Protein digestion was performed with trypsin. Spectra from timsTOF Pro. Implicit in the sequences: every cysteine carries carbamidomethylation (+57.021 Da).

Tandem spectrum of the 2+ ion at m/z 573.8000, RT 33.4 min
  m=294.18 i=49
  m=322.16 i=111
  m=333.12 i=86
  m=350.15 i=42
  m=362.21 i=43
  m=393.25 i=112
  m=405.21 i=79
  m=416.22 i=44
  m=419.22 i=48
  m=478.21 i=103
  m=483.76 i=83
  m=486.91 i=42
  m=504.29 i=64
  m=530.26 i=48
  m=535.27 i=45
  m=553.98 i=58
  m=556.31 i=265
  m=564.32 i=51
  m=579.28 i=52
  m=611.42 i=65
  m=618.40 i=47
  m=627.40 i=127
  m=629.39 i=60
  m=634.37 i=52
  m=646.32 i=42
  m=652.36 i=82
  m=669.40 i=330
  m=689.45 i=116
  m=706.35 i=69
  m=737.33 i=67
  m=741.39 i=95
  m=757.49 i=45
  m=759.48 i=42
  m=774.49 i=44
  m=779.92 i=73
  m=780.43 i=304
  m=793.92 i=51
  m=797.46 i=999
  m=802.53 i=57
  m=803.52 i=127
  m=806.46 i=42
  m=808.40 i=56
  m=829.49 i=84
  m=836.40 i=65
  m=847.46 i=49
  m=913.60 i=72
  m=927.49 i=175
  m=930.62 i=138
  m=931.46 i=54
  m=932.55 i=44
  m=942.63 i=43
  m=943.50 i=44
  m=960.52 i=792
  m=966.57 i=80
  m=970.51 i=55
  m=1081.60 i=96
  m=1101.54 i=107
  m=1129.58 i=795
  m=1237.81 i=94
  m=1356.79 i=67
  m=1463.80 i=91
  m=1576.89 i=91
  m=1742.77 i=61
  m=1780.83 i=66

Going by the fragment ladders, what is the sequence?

The precursor's neutral mass is 1145.585 Da, given m/z 573.8000 and charge 2+.

y ladder from the C-terminus, baseline water + proton = 19.018:
y2 294.18: +275.16 = tentatively F + K, order unknown
y3 393.25: +99.07 = V
y4 556.31: +163.06 = Y
y5 669.40: +113.09 = L/I
y6 797.46: +128.06 = Q
y7 960.52: +163.06 = Y
From: last y ion; to: whole peptide (MH+); difference: 186.07 = W

b ions read from the N-terminal end; the starting point is a proton (1.007):
b2 350.15: +349.14 = tentatively W + Y, order unknown
b3 478.21: +128.06 = Q

From these steps alone: WYQLYV{275.16}. L = Leu or Ile.

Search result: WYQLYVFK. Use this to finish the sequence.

275.16 Da is FK, whose residues add up to 275.163.
Calculated mass 1145.591 Da; observed 1145.585 Da.

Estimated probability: 0.90
Peak assignments: 294.18 is y2 | 322.16 is a2 | 350.15 is b2 | 393.25 is y3 | 405.21 is YQL internal | 478.21 is b3 | 556.31 is y4 | 652.36 is y5-NH3 | 669.40 is y5 | 737.33 is b5-NH3 | 780.43 is y6-NH3 | 797.46 is y6 | 836.40 is b6-NH3 | 943.50 is y7-NH3 | 960.52 is y7